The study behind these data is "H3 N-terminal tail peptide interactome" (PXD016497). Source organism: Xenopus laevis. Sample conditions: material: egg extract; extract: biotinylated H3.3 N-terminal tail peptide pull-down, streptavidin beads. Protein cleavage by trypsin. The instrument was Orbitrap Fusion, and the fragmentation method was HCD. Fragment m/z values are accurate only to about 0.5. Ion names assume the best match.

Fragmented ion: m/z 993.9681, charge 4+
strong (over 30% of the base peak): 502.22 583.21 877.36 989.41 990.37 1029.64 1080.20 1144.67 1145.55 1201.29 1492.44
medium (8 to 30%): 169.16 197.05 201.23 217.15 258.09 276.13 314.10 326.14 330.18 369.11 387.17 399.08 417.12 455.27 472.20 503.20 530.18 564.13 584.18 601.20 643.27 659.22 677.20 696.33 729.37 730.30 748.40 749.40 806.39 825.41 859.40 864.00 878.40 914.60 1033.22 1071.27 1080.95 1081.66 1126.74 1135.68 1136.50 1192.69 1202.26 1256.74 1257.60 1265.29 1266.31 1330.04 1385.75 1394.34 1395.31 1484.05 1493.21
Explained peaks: [(276.13, "y2 +EK"), (502.22, "y4 +PE"), (601.20, "y5 +V"), (729.37, "y6 +K"), (864.00, "y15^2"), (914.60, "y16^2 +T"), (1029.64, "y18^2 +TE"), (1080.20, "y19^2 +T"), (1144.67, "y20^2 +E"), (1201.29, "y21^2 +I"), (1265.29, "y22^2 +Q"), (1330.04, "y23^2 +E"), (1394.34, "y24^2 +E"), (1492.44, "y26^2 +PV"), (201.23, "b2 +EA"), (564.13, "b5 +FSE"), (677.20, "b6 +I"), (806.39, "b7 +E"), (877.36, "b8 +A"), (990.37, "b9 +I"), (258.09, "y2-H2O"), (387.17, "y3-H2O"), (1135.68, "y20-H2O^2"), (330.18, "b3-H2O"), (417.12, "b4-H2O"), (659.22, "b6-H2O"), (859.40, "b8-H2O"), (989.41, "parent-H2O^4"), (503.20, "y4 isotope"), (878.40, "b8 isotope")]
Candidates:
- EAFSEIEAIPVEEQIETTETTEATEEEHAKVPEEK (0.99)
PTMs: none
Precursor error: -2.6 ppm
Explained intensity: 59%
Bonds covered: 19 of 34
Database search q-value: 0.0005
Precursor neutral mass: 3971.843 Da